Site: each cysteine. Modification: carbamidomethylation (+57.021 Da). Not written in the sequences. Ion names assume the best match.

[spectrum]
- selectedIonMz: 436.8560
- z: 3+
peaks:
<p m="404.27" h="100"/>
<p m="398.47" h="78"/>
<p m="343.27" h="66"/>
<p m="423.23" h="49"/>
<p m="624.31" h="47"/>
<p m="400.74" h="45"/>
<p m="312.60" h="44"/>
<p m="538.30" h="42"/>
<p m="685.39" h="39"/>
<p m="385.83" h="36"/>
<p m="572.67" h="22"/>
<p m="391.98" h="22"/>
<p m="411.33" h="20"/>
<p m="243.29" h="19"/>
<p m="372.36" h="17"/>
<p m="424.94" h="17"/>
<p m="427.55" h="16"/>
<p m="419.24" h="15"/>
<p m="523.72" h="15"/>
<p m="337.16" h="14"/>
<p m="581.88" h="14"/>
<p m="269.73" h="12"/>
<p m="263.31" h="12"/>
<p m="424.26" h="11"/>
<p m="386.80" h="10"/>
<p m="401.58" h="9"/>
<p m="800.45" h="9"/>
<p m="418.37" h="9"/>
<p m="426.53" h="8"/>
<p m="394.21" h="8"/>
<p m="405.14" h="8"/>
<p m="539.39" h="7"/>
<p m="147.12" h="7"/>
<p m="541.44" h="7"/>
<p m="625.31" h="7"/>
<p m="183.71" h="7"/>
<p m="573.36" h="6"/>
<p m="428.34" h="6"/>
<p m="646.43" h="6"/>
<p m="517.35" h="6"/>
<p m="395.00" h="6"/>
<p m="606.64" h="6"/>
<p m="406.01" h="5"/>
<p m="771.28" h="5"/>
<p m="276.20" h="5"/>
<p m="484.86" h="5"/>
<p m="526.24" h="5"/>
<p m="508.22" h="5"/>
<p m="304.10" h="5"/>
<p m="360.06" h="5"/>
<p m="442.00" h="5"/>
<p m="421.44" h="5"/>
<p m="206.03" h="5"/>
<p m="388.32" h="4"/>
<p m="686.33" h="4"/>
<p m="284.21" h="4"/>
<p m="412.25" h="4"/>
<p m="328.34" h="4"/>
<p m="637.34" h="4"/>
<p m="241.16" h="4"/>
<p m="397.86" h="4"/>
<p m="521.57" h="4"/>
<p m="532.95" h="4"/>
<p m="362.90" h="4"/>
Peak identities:
m/z 147.12: y1 +K
m/z 276.20: y2 +E
m/z 423.23: y3 +F
m/z 538.30: y4 +D
m/z 269.73: y4++
m/z 685.39: y5 +F
m/z 343.27: y5++
m/z 800.45: y6 +D
m/z 400.74: y6++
m/z 243.29: b2 +KN
m/z 624.31: b5 +S[Phospho]VD
m/z 312.60: b5++
m/z 771.28: b6 +F
m/z 517.35: b8++ +DF
m/z 391.98: y6-H2O++
m/z 484.86: y8-H3PO4++
m/z 411.33: b4-H3PO4
m/z 526.24: b5-H3PO4
m/z 337.16: b6-H3PO4++
m/z 532.95: b9-H3PO4++
m/z 581.88: b9++ or y9-H2O++
m/z 404.27: precursor-H3PO4+++
m/z 412.25: b4-H3PO4 M+1
m/z 424.26: y3 M+1
m/z 539.39: y4 M+1
m/z 625.31: b5 M+1
m/z 686.33: y5 M+1
Possible peptides:
1. KNS[Phospho]VDFDFEK: 0.99
Mass error: +2.0 ppm; Bond coverage: 7 of 9; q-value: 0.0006; Observed mass: 1307.546 Da; Order not fixed by the main ion series: K1-N2, S3-V4

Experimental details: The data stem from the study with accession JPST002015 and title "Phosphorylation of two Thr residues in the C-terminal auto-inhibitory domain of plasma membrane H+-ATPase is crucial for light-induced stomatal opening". Taxonomy: Arabidopsis thaliana. The sample: material: guard cell protoplasts; extract: phosphopeptides (HAMMOC enrichment). Protease for the digest: trypsin. Data were collected on LTQ Orbitrap. Expect fragment mass errors of up to 0.5 m/z.